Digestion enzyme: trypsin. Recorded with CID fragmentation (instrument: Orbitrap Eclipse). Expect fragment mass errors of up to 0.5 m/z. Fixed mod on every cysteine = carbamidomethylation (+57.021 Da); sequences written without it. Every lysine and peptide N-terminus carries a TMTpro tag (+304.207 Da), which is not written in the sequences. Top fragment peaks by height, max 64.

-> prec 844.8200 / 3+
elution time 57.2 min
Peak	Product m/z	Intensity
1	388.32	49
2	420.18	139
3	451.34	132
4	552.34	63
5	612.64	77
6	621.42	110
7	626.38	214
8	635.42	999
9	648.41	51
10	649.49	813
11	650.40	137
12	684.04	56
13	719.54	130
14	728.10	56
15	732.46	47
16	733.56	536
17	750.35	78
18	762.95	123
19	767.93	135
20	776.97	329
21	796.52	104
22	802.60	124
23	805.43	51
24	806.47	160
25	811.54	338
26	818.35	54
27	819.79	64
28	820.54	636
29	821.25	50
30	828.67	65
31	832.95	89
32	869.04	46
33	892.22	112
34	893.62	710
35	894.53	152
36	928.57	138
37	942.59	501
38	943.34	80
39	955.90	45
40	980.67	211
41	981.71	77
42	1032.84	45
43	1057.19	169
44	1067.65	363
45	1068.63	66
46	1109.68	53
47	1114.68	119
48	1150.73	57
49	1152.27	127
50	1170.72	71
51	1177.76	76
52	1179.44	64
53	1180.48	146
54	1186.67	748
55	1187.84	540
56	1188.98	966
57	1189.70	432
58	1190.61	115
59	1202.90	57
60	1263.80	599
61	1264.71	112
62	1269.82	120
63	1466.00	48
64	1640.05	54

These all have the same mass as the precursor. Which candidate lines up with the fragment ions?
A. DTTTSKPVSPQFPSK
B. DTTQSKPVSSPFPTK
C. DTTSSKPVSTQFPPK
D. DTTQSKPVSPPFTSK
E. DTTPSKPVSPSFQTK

B, i.e. DTTQSKPVSSPFPTK.

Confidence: 0.99
Annotated peaks:
420.18: b(1)
451.34: y(1)
552.34: y(2)
626.38: b(6)-H2O^2+
635.42: b(6)^2+
649.49: y(3)
650.40: y(3) 13C
684.04: b(7)^2+
732.46: b(4)-H2O
733.56: b(8)^2+
750.35: b(4)
767.93: b(9)-H2O^2+
776.97: b(9)^2+
796.52: y(4)
811.54: b(10)-H2O^2+
820.54: b(10)^2+
869.04: b(11)^2+
892.22: y(11)^2+
893.62: y(5)
894.53: y(5) 13C
942.59: b(12)^2+
980.67: y(6)
981.71: y(6) 13C
1032.84: b(14)-H2O^2+
1057.19: y(14)^2+
1067.65: y(7)
1068.63: y(7) 13C
1263.80: y(9)
1264.71: y(9) 13C
1269.82: b(6)
1466.00: b(8)
1640.05: b(10)